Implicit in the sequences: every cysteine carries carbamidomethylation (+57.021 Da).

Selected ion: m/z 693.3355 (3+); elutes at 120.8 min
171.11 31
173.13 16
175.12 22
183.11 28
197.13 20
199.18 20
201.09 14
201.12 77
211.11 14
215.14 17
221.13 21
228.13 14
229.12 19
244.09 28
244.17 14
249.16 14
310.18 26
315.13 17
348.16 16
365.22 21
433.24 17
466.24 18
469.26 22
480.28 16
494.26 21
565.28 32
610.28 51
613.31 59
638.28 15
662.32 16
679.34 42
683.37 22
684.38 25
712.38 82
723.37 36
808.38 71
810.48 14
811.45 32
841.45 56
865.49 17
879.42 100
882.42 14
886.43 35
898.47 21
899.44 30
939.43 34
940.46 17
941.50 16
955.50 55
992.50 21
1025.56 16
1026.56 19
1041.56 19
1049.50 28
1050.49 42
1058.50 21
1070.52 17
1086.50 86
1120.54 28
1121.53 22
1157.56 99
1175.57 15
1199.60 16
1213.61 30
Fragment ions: y(8) = 879.42; b(11) = 1086.50; y(2)-NH3 = 201.12; y(7) = 808.38; y(6) = 679.34; b(10) = 939.43; b(6) = 565.28; y(3)++ = 183.11; b(3) = 244.09; a(11) = 1058.50; y(9) = 992.50; y(3) = 365.22; y(4) = 494.26; b(4) = 315.13; b(7) = 662.32; internal AEF = 348.16; b(12) = 1199.60; b(9) = 882.42
Proposed peptides:
- GADAIHPGYGFLAENAEFAK | near certain
Mods: none; Chemical formula: C95H136N24O29; Calculated monoisotopic mass: 2076.9905 Da; Mass error: -2.8 ppm; From protein: Pyruvate carboxylase n-terminal domain (pycB, O67483); Species: Aquifex aeolicus; Stretches of unproven order: G1-D3, I5-H6, G8-Y9, N15-A16, F18-K20

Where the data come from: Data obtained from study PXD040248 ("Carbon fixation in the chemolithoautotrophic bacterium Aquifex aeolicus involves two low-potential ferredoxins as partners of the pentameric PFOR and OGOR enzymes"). Organism of origin: Aquifex aeolicus. Conditions of this sample: strain: VF5; material: cells; medium: SME mineral medium with thiosulfate under H2/CO2; time: late exponential phase; extract: total protein extract (5% SDS), S-Trap digestion. For digestion, trypsin was used. Instrument used: Q Exactive. Fragmentation used: HCD.